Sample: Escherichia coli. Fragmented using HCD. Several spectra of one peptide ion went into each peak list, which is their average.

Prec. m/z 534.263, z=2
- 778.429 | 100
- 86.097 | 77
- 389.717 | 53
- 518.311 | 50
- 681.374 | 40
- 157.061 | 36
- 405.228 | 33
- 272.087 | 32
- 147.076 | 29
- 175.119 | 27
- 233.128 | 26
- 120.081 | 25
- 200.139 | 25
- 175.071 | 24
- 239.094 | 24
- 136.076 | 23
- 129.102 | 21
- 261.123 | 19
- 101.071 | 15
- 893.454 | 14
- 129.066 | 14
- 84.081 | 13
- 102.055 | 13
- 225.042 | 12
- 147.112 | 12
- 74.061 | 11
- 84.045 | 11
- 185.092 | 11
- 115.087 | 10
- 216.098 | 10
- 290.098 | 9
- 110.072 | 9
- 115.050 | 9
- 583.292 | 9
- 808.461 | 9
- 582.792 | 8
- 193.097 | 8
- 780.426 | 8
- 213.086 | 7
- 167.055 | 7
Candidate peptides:
  SSDPYIMVR | confident, 99%
Mods: none | Chemical formula: C46H74N12O15S | Monoisotopic mass: 1066.5117 Da | Share of listed intensity explained: 68% | Source protein: Intermembrane phospholipid transport system lipoprotein MlaA (mlaA, P76506) | Residues: 206-214
Ions assigned: 175.119 is y1, 405.228 is y3, 518.311 is y4, 681.374 is y5, 778.429 is y6, 389.717 is y6++, 893.454 is y7, 175.071 is b2, 290.098 is b3, 157.061 is b2-H2O, 272.087 is b3-H2O, 147.076 is a2, 185.092 is int(DP-CO), 213.086 is int(DP), 233.128 is int(PY-CO), 261.123 is int(PY), 86.097 is imm(L/I), 136.076 is imm(Y)